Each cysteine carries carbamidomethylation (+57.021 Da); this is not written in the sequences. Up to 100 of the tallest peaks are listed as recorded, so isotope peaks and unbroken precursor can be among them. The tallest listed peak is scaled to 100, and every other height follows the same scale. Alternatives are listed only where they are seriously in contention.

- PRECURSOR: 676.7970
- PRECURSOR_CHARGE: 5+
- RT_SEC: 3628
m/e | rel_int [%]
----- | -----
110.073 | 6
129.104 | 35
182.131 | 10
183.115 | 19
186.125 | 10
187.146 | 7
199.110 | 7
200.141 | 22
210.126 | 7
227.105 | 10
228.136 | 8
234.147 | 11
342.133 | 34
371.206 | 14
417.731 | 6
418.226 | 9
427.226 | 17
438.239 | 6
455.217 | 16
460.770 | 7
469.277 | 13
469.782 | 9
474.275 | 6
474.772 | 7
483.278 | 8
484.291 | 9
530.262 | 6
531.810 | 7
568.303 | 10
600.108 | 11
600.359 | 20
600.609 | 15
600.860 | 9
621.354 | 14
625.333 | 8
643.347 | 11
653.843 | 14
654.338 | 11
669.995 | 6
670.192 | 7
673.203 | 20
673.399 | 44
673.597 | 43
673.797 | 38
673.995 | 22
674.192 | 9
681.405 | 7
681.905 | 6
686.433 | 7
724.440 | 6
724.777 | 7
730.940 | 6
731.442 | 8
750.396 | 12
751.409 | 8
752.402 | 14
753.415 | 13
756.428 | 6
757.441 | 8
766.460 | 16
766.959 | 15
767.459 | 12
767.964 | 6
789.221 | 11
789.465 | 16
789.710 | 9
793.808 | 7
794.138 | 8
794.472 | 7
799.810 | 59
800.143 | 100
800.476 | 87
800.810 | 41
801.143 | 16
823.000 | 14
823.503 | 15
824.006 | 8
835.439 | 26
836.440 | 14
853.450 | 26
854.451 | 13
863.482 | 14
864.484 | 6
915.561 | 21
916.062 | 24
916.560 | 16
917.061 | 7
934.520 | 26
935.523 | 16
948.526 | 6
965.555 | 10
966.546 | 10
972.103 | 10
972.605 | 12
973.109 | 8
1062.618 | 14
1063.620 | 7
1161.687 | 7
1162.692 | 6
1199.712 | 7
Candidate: QVIDKGQTIPEDILGKIAVSIVKALEHLHSK (confidence 99%)
Error: +7.3 ppm
Neutral mass: 3378.949 Da
Fragment assignments: 234.147 [y2+]; 371.206 [y3+]; 484.291 [y4+]; 621.354 [y5+]; 750.396 [y6+]; 863.482 [y7+]; 934.520 [y8+]; 1062.618 [y9+]; 531.810 [y9++]; 1161.687 [y10+]; 681.405 [y12++]; 730.940 [y13++]; 766.460 [y14++]; 823.000 [y15++]; 915.561 [y17++]; 972.103 [y18++]; 724.440 [y20+++]; 799.810 [y22+++]; 228.136 [b2+]; 129.104 [y1-H2O+]; 210.126 [b2-H2O+]; 438.239 [b4-H2O+]; 752.402 [b7-NH3+]; 853.450 [b8-NH3+]; 427.226 [b8-NH3++]; 965.555 [b9-H2O+]; 483.278 [b9-H2O++]; 653.843 [b12-H2O++]; 200.141 [a2+]; 673.203 [prec-H2O^5]; 673.399 [prec-NH3^5]; 186.125 [int(KG)]; 199.110 [int(PE-CO)]; 227.105 [int(PE)]; 342.133 [int(PED)]; 455.217 [int(IPED)]; 568.303 [int(PEDIL)]; 110.073 [immonium H]; 654.338 [b12-H2O++ isotope]; 673.597 [prec-NH3^5 isotope]; 673.797 [prec-NH3^5 2nd isotope]; 673.995 [prec-NH3^5 3rd isotope]; 681.905 [y12++ isotope]; 724.777 [y20+++ isotope]; 731.442 [y13++ isotope]; 766.959 [y14++ isotope]; 767.459 [y14++ 2nd isotope]; 767.964 [y14++ 3rd isotope]; 800.143 [y22+++ isotope]; 800.476 [y22+++ 2nd isotope]; 800.810 [y22+++ 3rd isotope]; 823.503 [y15++ isotope]; 824.006 [y15++ 2nd isotope]; 854.451 [b8-NH3+ isotope]; 864.484 [y7+ isotope]; 916.062 [y17++ isotope]; 916.560 [y17++ 2nd isotope]; 917.061 [y17++ 3rd isotope]; 935.523 [y8+ isotope]; 972.605 [y18++ isotope]; 973.109 [y18++ 2nd isotope]; 1063.620 [y9+ isotope]; 1162.692 [y10+ isotope]

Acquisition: Organism: Homo sapiens. Digestion: trypsin. The technique used to fragment the peptides was HCD.